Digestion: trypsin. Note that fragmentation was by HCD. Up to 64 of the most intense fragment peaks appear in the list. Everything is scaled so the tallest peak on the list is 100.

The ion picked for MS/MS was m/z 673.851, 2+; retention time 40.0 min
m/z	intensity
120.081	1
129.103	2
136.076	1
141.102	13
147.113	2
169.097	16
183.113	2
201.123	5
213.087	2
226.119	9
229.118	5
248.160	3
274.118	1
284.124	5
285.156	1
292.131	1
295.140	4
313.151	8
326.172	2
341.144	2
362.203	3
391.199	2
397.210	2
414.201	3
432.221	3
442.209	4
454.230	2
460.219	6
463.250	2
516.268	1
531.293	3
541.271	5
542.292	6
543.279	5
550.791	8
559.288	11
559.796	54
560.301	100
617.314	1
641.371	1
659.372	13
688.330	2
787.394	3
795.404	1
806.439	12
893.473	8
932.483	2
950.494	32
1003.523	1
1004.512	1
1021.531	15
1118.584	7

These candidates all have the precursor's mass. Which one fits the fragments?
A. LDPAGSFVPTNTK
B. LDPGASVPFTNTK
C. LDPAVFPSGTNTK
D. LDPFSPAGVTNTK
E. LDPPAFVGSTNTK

Option A: LDPAGSFVPTNTK. Per candidate, the matched b and y ions number 19 for A, 14 for B, 12 for C, 10 for D and 10 for E.

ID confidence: high
Annotation: 120.081 (Imm-F); 129.103 (y1-H2O); 141.102 (internal PA-CO); 147.113 (y1); 169.097 (internal PA); 201.123 (a2); 213.087 (internal DP); 226.119 (internal PAG); 229.118 (b2); 248.160 (y2); 274.118 (internal GSF-H2O); 284.124 (internal DPA); 292.131 (internal GSF); 295.140 (internal PTN-H2O); 313.151 (internal PTN); 326.172 (b3); 341.144 (internal DPAG); 362.203 (y3); 391.199 (internal GSFV); 397.210 (b4); 414.201 (internal PTNT); 454.230 (b5); 460.219 (internal PAGSF); 463.250 (y4); 542.292 (y5-H2O); 543.279 (y5-NH3); 550.791 (y11-H2O^2); 559.288 (internal PAGSFV); 559.796 (y11^2); 560.301 (y5); 617.314 (y12^2); 659.372 (y6); 688.330 (b7); 787.394 (b8); 806.439 (y7); 893.473 (y8); 932.483 (y9-H2O); 950.494 (y9); 1003.523 (y10-H2O); 1004.512 (y10-NH3); 1021.531 (y10); 1118.584 (y11)